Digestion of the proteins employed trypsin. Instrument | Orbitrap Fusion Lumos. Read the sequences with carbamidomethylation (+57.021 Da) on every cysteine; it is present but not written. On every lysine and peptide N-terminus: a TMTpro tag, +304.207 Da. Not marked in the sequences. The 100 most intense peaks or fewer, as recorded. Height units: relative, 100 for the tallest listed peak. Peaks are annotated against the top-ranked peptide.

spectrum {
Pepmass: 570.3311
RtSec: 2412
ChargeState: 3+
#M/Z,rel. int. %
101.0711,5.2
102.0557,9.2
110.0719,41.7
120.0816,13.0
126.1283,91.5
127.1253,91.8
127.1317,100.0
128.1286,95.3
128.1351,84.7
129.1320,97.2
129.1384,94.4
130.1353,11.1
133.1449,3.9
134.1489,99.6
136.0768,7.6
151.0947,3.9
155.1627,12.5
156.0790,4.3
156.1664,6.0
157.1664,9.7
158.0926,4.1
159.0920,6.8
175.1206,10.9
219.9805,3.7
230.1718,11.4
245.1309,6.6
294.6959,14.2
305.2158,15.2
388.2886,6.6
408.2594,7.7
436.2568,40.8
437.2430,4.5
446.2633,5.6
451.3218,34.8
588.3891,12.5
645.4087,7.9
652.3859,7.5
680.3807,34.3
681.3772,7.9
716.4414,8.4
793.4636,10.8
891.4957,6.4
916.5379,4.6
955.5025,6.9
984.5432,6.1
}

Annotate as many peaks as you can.
y(1) +K at 451.3218 | y(2) +H at 588.3891 | y(2)++ at 294.6959 | y(3) +G at 645.4087 | y(4) +A at 716.4414 | b(1) +M at 436.2568 | b(3) +PF at 680.3807 | b(4) +L at 793.4636 | a(1) at 408.2594 | a(3) at 652.3859 | internal-PF at 245.1309 | imm. E at 102.0557 | imm. H at 110.0719 | imm. F at 120.0816 | tag ion at 305.2158 | reporter ion at 126.1283 | reporter ion at 127.1253 | reporter ion at 127.1317 | reporter ion at 128.1286 | reporter ion at 128.1351 | reporter ion at 129.1320 | reporter ion at 129.1384 | reporter ion at 130.1353 | reporter ion at 133.1449 | reporter ion at 134.1489

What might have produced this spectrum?
MPFLEAAGHK (99%)

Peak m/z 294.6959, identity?
m/z 294.6959 is due to y(2)++, that is, the last 2 residues (HK), charge 2+.

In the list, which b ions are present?
b1, b3 and b4.

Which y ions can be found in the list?
y1, y2, y3 and y4.